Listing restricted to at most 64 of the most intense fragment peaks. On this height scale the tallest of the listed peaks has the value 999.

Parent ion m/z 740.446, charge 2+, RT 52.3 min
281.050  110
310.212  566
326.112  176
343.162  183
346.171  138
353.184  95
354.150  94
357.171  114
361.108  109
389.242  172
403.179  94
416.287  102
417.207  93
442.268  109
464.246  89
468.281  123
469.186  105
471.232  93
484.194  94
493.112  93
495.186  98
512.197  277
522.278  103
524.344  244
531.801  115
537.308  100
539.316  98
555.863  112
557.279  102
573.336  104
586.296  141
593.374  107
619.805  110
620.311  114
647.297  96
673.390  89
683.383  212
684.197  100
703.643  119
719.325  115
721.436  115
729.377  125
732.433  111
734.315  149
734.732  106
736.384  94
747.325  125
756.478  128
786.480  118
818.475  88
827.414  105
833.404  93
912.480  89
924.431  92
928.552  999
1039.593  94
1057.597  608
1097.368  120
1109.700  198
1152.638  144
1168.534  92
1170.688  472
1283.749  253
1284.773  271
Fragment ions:
  389.242 y(3)
  732.433 y(6)
  928.552 y(8)
  1057.597 y(9)
  1170.688 y(10)
  1283.749 y(11)
  310.212 b(3)
  1039.593 y(9)-18
Interpretation: PVILEPVMLVELK
Match probability: 98%
Other possibilities: none in contention
Modifications: none | Matched intensity: 32% | Order not fixed by the main ion series: P1-V2, P6-V7, M8-V10, E11-K13

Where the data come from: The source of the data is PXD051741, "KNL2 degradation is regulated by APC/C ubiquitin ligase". The sample was obtained from Arabidopsis thaliana. Conditions of this sample: extract: IgG bead affinity purification, in-gel tryptic digest. The sample was digested using trypsin. Instrument of acquisition: maXis.